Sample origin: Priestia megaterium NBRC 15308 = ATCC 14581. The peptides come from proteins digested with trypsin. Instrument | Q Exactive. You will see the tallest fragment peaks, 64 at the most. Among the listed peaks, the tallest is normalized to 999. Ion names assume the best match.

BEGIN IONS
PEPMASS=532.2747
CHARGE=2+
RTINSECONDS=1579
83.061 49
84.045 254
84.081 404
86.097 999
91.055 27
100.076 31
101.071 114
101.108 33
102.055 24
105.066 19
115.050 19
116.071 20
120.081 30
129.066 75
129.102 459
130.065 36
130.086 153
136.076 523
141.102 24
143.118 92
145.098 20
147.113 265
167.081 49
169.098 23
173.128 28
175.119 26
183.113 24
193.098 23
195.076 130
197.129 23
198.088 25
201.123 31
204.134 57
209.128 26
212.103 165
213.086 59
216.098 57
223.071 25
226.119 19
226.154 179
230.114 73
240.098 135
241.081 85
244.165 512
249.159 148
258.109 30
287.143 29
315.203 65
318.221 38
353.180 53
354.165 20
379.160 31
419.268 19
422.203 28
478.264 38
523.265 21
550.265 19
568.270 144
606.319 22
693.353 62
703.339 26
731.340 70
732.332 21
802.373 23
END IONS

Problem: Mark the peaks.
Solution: 147.113 = y1; 244.165 = y2; 315.203 = y3; 478.264 = y4; 606.319 = y5; 693.353 = y6; 258.109 = b2; 129.102 = y1-H2O; 130.086 = y1-NH3; 226.154 = y2-H2O; 240.098 = b2-H2O; 241.081 = b2-NH3; 353.180 = b3-H2O; 354.165 = b3-NH3; 568.270 = b5-H2O; 731.340 = b6-H2O; 802.373 = b7-H2O; 101.071 = a1; 230.114 = a2; 523.265 = precursor-H2O(2+); 141.102 = int. AP-CO; 169.098 = int. AP; 173.128 = int. LS-CO; 183.113 = int. LS-H2O; 198.088 = int. SQ-H2O; 201.123 = int. LS; 216.098 = int. SQ; 379.160 = int. SQY; 84.045 = imm(E-H2O); 84.081 = imm(K-NH3); 86.097 = imm(L/I); 101.108 = imm(K); 102.055 = imm(E); 136.076 = imm(Y)

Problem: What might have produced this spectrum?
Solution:
#1 QELSQYAPK 0.99

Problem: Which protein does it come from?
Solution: Polyribonucleotide nucleotidyltransferase (pnp, A0A0B6AVR9), residues 547 to 555.